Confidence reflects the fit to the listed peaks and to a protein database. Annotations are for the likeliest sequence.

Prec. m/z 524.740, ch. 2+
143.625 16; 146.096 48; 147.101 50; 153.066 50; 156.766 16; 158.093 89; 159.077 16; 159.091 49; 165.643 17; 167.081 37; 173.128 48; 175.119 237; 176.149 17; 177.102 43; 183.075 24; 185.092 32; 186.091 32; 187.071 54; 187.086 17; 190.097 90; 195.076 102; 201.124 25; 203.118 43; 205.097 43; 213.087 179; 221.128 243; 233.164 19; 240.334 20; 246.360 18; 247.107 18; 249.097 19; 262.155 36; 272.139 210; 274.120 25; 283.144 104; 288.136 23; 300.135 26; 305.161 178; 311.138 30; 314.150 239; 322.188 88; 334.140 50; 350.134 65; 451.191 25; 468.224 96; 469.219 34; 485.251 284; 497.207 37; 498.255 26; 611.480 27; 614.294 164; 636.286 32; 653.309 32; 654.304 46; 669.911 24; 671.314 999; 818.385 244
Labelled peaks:
y1: 175.119
y2: 322.188
y3: 485.251
y4: 614.294
y5: 671.314
y6: 818.385
y1-17: 158.093
y2-17: 305.161
y3-17: 468.224
y5-18: 653.309
b2-18: 213.087
int. GE-28: 159.077
int. FG-28: 177.102
int. GE: 187.071
int. FG: 205.097
int. YF-28: 283.144
int. YF: 311.138
int. FGE: 334.140
int. GEY: 350.134
int. FGEY: 497.207
Rank 1: (+42.01)-STFGEYFR
P(correct): 0.99
Molecular formula: C49H65N11O15 | Monoisotopic mass: 1047.4662 Da | Intensity explained: 62% | Backbone bonds with an ion: 6 of 7 | Taxon: Madurella mycetomatis | Measured neutral mass: 1047.465 Da

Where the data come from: The sample was sourced from Madurella mycetomatis. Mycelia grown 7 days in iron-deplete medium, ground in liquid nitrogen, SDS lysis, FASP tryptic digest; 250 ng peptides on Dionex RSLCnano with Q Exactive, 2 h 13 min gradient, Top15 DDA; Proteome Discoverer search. Sample details: strain: MM55; material: mycelia; treatment: iron limitation; time: 7 days; medium: iron-deplete yeast nitrogen base with glucose and glutamine, pH 6.5; extract: SDS lysate, FASP tryptic digest. Protein cleavage by trypsin. Peptides were fragmented with HCD and the spectra were recorded on Q Exactive.